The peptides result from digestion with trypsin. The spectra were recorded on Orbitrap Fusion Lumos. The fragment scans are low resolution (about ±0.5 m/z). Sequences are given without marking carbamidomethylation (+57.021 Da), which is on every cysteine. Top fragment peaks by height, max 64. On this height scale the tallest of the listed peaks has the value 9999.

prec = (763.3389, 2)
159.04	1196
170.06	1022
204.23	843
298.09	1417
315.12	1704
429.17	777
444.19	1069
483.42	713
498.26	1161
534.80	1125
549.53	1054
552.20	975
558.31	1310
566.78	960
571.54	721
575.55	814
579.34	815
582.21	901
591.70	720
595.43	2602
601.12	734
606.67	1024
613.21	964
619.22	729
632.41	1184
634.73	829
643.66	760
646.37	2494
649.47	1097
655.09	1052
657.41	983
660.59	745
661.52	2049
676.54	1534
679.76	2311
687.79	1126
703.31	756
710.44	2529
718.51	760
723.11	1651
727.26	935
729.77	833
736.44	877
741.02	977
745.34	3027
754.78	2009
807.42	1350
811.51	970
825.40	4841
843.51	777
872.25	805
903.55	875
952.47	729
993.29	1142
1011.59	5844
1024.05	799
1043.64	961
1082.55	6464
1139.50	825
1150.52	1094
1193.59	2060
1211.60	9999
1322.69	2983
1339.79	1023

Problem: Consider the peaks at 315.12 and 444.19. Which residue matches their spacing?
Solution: The residue mass of glutamate (E) is 129.04, which matches the gap of 129.07.

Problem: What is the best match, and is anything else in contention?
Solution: WQEAWDDASVYR
Match probability: 99%

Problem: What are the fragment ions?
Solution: 298.09 [b2-NH3]; 315.12 [b2]; 444.19 [b3]; 498.26 [b4-NH3]; 595.43 [y5]; 661.52 [y11-H2O++]; 710.44 [y6]; 807.42 [y7-H2O]; 825.40 [y7]; 1011.59 [y8]; 1082.55 [y9]; 1193.59 [y10-H2O]; 1211.60 [y10]; 1339.79 [y11]

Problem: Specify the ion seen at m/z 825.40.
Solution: m/z 825.40, ion y7, the last 7 residues (DDASVYR), charge 1+.